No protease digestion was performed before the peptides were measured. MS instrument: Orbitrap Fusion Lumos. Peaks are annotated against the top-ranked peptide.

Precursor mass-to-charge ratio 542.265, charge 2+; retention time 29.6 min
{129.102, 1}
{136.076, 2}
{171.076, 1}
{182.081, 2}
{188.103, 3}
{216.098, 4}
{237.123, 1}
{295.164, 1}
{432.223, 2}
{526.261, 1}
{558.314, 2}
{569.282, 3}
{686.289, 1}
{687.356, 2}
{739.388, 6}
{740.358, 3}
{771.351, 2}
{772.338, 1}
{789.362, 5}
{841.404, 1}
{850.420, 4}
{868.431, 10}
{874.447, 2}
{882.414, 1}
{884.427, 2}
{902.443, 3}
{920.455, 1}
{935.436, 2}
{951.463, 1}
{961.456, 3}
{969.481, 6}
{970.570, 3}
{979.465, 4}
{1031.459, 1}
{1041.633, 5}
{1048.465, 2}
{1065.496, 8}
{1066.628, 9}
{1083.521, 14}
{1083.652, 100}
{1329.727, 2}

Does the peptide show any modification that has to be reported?
No modification to report.

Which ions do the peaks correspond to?
- immonium Y, 136.076
- y1, 182.081
- a2, 188.103
- b2, 216.098
- y2, 295.164
- y3, 432.223
- y4, 569.282
- y6, 739.388
- b7-H2O, 771.351
- b7-NH3, 772.338
- b7, 789.362
- y7-H2O, 850.420
- y7, 868.431
- a8, 874.447
- b8, 902.443
- y8-H2O, 951.463
- y8, 969.481
- p, 1083.521

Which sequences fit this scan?
* NTEGLHHLY, probability 99%

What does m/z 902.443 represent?
The peak at m/z 902.443 belongs to b8, i.e. the first 8 residues (NTEGLHHL), charge 1+.

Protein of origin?
Serine/threonine-protein phosphatase 4 regulatory subunit 3B (PPP4R3B, Q5MIZ7), residues 187 to 195 (shared; other genes: 1).

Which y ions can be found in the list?
y1, y2, y3, y4, y6, y7 and y8.